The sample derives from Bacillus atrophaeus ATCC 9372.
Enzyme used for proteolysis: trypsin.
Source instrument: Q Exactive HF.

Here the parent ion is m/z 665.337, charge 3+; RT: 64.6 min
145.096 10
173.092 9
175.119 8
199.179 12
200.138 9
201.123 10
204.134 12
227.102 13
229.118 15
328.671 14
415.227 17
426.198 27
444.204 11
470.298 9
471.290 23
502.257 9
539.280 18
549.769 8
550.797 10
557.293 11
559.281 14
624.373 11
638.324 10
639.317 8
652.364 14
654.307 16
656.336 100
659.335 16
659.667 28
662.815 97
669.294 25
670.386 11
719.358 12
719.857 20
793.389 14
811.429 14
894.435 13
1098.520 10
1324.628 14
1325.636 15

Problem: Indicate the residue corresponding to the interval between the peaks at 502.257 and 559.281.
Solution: The observed gap, 57.024, agrees with the residue mass of glycine (G), 57.021.

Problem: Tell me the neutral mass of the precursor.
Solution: Result 1992.989 Da; calc: (m/z − 1.00728) × 3.

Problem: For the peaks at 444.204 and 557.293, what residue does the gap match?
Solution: It works out to 113.089, which fits leucine or isoleucine (L/I) (residue mass 113.084).

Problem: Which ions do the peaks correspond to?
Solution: 173.09 a2+; 200.14 internal AK; 201.12 internal DL-CO; 204.13 y2+; 227.10 internal PE; 229.12 internal DL; 328.67 y7++; 415.23 y4+; 426.20 b4-H2O+; 444.20 b4+; 470.30 internal KDLL; 502.26 y5+; 539.28 b5-H2O+; 549.77 y11++; 557.29 b5+; 559.28 y6+; 638.32 y7-H2O+; 639.32 y7-NH3+; 652.36 b6-H2O+; 654.31 y13-NH3++; 656.34 y7+; 659.34 precursor-H2O+++; 659.67 precursor-NH3+++; 662.82 y13++; 669.29 internal PEGFTH; 670.39 b6+; 719.36 y14++; 719.86 y14++ M+1; 793.39 y8+; 894.44 y9+; 1098.52 y11+; 1324.63 y13+; 1325.64 y13+ M+1

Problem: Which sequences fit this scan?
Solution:
1. EAKDLLPEGFTHPGSPNGK (prob. 0.99)

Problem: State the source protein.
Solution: Isoleucine--tRNA ligase (ileS, A0ABM5LW45), residues 498 to 516.

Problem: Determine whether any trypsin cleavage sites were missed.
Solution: Yes: after K3 (1 in all).

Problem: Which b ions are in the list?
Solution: b4, b5 and b6.